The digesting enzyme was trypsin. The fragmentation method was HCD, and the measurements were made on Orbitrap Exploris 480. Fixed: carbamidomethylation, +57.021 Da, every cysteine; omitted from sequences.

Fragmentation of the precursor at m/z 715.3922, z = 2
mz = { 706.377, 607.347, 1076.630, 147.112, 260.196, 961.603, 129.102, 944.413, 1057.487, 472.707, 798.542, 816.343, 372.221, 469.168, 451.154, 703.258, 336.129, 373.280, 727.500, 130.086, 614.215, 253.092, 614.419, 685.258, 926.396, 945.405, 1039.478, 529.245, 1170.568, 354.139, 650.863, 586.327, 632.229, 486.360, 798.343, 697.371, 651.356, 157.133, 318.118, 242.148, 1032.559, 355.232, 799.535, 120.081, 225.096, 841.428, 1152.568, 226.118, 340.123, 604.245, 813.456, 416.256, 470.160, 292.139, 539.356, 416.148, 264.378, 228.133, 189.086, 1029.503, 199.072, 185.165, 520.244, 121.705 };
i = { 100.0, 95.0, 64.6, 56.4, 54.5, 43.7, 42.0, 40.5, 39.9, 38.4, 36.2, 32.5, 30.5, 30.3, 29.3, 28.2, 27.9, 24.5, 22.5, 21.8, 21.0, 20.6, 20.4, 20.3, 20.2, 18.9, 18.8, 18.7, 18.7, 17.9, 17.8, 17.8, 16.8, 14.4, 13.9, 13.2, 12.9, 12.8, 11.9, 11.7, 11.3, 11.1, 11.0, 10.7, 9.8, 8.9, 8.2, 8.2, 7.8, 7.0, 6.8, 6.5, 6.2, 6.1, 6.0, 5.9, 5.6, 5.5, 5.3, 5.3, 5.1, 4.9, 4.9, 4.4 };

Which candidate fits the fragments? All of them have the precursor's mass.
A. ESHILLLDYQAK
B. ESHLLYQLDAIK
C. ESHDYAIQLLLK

Answer: C

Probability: 0.90
Marked peaks:
- precursor-H2O++, 706.38
- y10++, 607.35
- y9+, 1076.63
- y1+, 147.11
- y2+, 260.20
- y8+, 961.60
- y1-H2O+, 129.10
- b8+, 944.41
- b9+, 1057.49
- b8++, 472.71
- y7+, 798.54
- b7+, 816.34
- b4+, 469.17
- b4-H2O+, 451.15
- b6+, 703.26
- b3-H2O+, 336.13
- y3+, 373.28
- y6+, 727.50
- y1-NH3+, 130.09
- b5-H2O+, 614.22
- internal HD, 253.09
- y5+, 614.42
- b6-H2O+, 685.26
- b8-H2O+, 926.40
- b9-H2O+, 1039.48
- b9++, 529.25
- b10+, 1170.57
- b3+, 354.14
- y11++, 650.86
- b5+, 632.23
- y4+, 486.36
- b7-H2O+, 798.34
- internal IQ, 242.15
- internal IQL, 355.23
- internal SH, 225.10
- b10-H2O+, 1152.57
- internal SHD, 340.12
- a2+, 189.09
- b2-H2O+, 199.07
- b9-H2O++, 520.24